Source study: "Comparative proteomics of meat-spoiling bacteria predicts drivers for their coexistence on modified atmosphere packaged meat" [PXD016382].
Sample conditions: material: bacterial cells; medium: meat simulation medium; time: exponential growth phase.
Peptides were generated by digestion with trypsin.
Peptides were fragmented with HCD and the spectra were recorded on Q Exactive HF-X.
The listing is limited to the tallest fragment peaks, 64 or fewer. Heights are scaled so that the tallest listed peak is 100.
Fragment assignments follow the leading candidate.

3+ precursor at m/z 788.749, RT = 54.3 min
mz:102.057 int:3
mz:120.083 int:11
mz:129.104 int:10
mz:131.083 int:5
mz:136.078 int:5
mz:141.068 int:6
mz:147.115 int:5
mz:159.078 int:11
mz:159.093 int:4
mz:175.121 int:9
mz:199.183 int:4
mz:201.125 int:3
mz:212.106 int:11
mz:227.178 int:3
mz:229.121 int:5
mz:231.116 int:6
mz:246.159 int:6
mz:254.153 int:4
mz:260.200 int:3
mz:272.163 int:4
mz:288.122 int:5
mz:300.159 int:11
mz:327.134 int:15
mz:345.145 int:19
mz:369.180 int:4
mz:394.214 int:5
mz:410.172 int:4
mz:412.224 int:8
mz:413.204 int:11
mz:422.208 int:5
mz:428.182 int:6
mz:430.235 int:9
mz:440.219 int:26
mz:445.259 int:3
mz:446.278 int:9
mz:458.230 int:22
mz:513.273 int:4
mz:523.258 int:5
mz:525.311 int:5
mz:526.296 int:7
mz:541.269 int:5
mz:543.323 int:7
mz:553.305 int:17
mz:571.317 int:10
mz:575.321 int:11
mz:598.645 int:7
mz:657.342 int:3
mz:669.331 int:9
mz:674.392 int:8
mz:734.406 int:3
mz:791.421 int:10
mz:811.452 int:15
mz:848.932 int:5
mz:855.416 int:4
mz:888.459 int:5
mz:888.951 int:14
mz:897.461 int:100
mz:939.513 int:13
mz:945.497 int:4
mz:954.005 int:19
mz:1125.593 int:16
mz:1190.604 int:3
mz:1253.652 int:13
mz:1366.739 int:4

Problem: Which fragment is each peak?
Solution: 102.057 -> Imm-E | 131.083 -> a2 | 141.068 -> b2-H2O | 159.078 -> b2 | 159.093 -> Imm-W | 175.121 -> y1 | 199.183 -> int. LL-CO | 201.125 -> int. SI | 212.106 -> b3-H2O | 227.178 -> int. LL | 229.121 -> int. DL | 246.159 -> y2 | 254.153 -> int. SIA-H2O | 272.163 -> int. SIA | 288.122 -> int. TAD | 300.159 -> int. ADL | 327.134 -> b4-H2O | 345.145 -> b4 | 428.182 -> int. PDNT | 430.235 -> a5 | 440.219 -> b5-H2O | 446.278 -> y4 | 458.230 -> b5 | 541.269 -> int. PDNTL | 543.323 -> a6 | 553.305 -> b6-H2O | 571.317 -> b6 | 575.321 -> y5 | 669.331 -> int. PDNTLQ | 674.392 -> y6 | 791.421 -> y13++ | 811.452 -> y7 | 848.932 -> y14++ | 888.459 -> y15-H2O++ | 888.951 -> y15-NH3++ | 897.461 -> y15++ | 939.513 -> y8 | 945.497 -> y16-NH3++ | 954.005 -> y16++ | 1125.593 -> y9 | 1253.652 -> y10 | 1366.739 -> y11

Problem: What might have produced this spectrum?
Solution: GTADLLPDNTLQWQHVESIAR
Conf.: 99%